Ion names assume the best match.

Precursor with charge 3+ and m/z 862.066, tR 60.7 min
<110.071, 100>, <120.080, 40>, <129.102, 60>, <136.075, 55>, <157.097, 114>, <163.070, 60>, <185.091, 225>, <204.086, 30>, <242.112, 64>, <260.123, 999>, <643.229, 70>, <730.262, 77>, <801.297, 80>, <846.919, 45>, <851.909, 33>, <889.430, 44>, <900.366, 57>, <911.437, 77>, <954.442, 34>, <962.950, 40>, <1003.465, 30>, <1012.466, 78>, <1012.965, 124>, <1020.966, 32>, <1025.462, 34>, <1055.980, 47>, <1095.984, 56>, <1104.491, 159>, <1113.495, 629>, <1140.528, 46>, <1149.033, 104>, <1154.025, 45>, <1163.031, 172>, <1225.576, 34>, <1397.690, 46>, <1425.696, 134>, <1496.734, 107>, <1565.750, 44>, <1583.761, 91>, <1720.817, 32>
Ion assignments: 163.070 [y2], 260.123 [y3], 1025.462 [b8], 1225.576 [b10], 1425.696 [b12], 1496.734 [b13], 1583.761 [b14], 1720.817 [b15], 911.437 [b16(2+)], 1012.466 [b18(2+)], 1055.980 [b19(2+)], 1113.495 [b20(2+)], 1163.031 [b21(2+)], 242.112 [y3-H2O], 1565.750 [b14-H2O], 851.909 [b15-H2O(2+)], 1003.465 [b18-H2O(2+)], 1104.491 [b20-H2O(2+)], 1154.025 [b21-H2O(2+)], 1397.690 [a12], 157.097 [int(PS-CO)], 185.091 [int(PS)], 110.071 [H immonium], 136.075 [Y immonium], 1012.965 [b18(2+) isotope]
Peptide: GEDQYYLRVTTVASHTSDSDVPSG - 99%
Elemental formula: C109H166N30O43
Intensity explained: 81%
Protein: Clusterin (CLU, P10909)
Protein positions: 378-401
Neutral mass: 2583.176 Da

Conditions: Sample source (organism): Homo sapiens. Note that the peptides were measured with no protease digestion. Measured on LTQ Orbitrap (HCD).